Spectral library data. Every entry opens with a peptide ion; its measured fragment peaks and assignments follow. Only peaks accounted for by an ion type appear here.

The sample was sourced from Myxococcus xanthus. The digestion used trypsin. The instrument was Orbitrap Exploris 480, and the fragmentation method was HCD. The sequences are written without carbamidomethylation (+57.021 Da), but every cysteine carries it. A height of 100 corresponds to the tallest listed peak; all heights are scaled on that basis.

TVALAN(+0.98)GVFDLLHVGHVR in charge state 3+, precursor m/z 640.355
254.150:11 b3-H2O; 272.160:89 b3; 274.188:10 y2; 411.245:13 y3; 468.268:43 y4; 567.337:28 y5; 596.837:23 y10++; 674.878:51 y12++; 704.395:55 y6; 709.382:15 b8-H2O
732.391:88 y13++; 758.905:16 y14-H2O++; 767.909:100 y14++; 817.475:25 y7; 824.449:30 y15++; 859.968:81 y16++; 930.561:17 y8; 1045.586:21 y9; 1192.670:30 y10
ID confidence: 0.99

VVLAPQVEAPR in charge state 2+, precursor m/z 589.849
284.197:5 int(VLA); 312.229:34 b3; 343.211:5 y3; 355.271:3 a4; 383.266:6 b4; 390.209:3 y7-NH3++; 398.719:54 y7++; 434.239:7 y8++; 472.253:6 y4; 571.325:13 y5
699.379:6 y6; 779.398:2 y7-NH3; 796.432:100 y7; 850.448:3 y8-NH3; 867.468:22 y8; 980.553:42 y9
ID confidence: 0.99